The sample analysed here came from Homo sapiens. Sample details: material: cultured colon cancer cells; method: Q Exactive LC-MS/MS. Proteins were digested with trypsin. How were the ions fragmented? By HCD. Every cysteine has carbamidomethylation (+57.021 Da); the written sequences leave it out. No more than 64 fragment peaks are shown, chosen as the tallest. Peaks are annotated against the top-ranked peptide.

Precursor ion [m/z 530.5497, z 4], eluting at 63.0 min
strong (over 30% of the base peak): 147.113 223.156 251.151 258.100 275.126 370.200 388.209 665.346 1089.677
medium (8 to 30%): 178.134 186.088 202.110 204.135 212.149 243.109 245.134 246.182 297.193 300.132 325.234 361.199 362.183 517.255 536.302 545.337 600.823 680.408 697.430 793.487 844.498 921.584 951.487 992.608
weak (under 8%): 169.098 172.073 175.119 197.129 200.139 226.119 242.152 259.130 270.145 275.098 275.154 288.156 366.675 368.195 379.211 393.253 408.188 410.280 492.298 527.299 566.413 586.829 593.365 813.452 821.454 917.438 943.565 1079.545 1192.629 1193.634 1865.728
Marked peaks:
mz,ion
147.113,y1 +K
246.182,y2 +V
393.253,y3 +F
197.129,y3++
593.365,y5 +SL
680.408,y6 +S
793.487,y7 +L
921.584,y8 +K
992.608,y9 +A
1089.677,y10 +P
545.337,y10++
275.126,b2 +HH
388.209,b3 +I
517.255,b4 +E
259.130,b4++
366.675,b7++ +TGG
917.438,b9 +GQ
370.200,b3-H2O
169.098,internal PA
172.073,internal GGG
186.088,internal GQ
200.139,internal AK
223.156,internal HI-CO
242.152,internal QL
243.109,internal GGQ
251.151,internal HI
270.145,internal LSS-H2O
288.156,internal LSS
297.193,internal PAK
300.132,internal GGGQ
410.280,internal LPAK
Sequence: HHIETGGGQLPAKLSSLFVK
How sure: confident, 99%
Chemical formula: C96H155N27O27; Monoisotopic mass: 2118.1586 Da; Mass error: +5.2 ppm; Cleavages seen: 14 of 19; Protein match: Stalled ribosome sensor GCN1 (GCN1, Q92616); Residues: 2538-2557; Taxon: Homo sapiens; Precursor neutral mass: 2118.170 Da; Order not shown by the fragments: T5-G7, G8-Q9, S16-L17